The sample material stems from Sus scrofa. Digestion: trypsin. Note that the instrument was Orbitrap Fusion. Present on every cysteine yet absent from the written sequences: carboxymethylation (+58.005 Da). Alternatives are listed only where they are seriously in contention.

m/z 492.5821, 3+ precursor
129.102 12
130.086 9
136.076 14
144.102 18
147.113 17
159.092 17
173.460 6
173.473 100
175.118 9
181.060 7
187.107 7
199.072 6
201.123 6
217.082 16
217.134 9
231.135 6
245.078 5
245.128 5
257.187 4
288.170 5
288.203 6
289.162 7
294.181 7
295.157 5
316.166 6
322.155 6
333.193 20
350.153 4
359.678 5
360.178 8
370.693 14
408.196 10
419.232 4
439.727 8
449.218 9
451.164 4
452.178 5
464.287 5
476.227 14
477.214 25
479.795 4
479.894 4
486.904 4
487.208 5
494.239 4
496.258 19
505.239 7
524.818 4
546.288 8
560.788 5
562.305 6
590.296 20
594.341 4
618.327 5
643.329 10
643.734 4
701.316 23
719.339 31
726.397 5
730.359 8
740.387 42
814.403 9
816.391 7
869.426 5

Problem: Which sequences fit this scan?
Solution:
  QDLHLEPFYWK - 99%

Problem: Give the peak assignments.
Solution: {"y1 +K": 147.113, "y2 +W": 333.193, "y3 +Y": 496.258, "y4 +F": 643.329, "y5 +P": 740.387, "y5^2": 370.693, "y6 +E": 869.426, "b4": 494.239, "y1-H2O": 129.102, "y1-NH3": 130.086, "y2-NH3": 316.166, "b4-H2O": 476.227, "b4-NH3": 477.214, "b5-NH3": 590.296, "b5-H2O^2": 295.157, "b6-NH3": 719.339, "b6-H2O^2": 359.678, "b6-NH3^2": 360.178, "b7-NH3": 816.391, "p-NH3^3": 486.904, "int(PF-CO)": 217.134, "int(PF)": 245.128, "int(YW-CO)": 322.155, "int(YW)": 350.153, "int(PFY)": 408.196, "Y immonium": 136.076, "W immonium": 159.092}